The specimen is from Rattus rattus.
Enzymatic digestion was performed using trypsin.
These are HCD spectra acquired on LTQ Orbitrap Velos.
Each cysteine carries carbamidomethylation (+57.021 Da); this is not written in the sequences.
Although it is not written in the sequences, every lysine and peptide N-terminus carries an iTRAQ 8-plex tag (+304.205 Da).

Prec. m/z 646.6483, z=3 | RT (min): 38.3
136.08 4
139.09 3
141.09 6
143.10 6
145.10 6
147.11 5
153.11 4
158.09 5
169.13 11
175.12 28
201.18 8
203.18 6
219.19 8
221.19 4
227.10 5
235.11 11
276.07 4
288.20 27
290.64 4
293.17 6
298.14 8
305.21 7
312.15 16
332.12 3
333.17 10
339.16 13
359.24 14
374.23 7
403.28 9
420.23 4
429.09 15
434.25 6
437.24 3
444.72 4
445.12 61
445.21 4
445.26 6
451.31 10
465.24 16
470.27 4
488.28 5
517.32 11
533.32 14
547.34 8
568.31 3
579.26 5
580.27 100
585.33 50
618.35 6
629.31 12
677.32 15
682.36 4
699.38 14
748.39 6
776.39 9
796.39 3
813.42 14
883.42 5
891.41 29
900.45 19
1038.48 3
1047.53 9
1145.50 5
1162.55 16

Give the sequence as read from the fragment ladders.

The neutral mass of the precursor (m/z 646.6483, 3+) is 1936.923 Da.

Starting from water plus a proton (19.018), the y series reads from the C-terminus:
y1 175.12: +156.10 = R
y2 288.20: +113.08 = L/I
y3 359.24: +71.04 = A
y4 488.28: +129.04 = E
y5 585.33: +97.05 = P
y6 699.38: +114.05 = N
y7 813.42: +114.04 = N
y8 900.45: +87.03 = S
y9 1047.53: +147.08 = F
y10 1162.55: +115.02 = D
Gap between the last y ion and the whole peptide (MH+): 775.38 = an unresolved gap

The b series is read from the N-terminus and starts from a proton (1.007):
b1 465.24: +464.23 = C(+57.02) with the terminal +304.21
b2 580.27: +115.03 = D
b3 677.32: +97.05 = P
b4 776.39: +99.07 = V
b5 891.41: +115.02 = D
b6 1038.48: +147.07 = F

So the match is CDPVDFSNNPEALR, and its mass works out to 1936.926 Da. Caveat: nothing in these steps tells L from I.

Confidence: near certain, 99%
Labelled peaks: y1 = 175.12, y2 = 288.20, y3 = 359.24, y4 = 488.28, y5 = 585.33, y5 2+ = 293.17, y6 = 699.38, y7 = 813.42, y8 = 900.45, y9 = 1047.53, y10 = 1162.55, b1 = 465.24, b2 = 580.27, b3 = 677.32, b4 = 776.39, b5 = 891.41, b6 = 1038.48, y1-NH3 = 158.09, y4-H2O = 470.27, y5-NH3 = 568.31, y6-NH3 = 682.36, y7-NH3 = 796.39, y8-NH3 = 883.42, y10-NH3 = 1145.50, a1 = 437.24, a4 = 748.39, int PE = 227.10, int FS = 235.11, int PEA = 298.14, int DPV = 312.15, cleaved tag = 305.21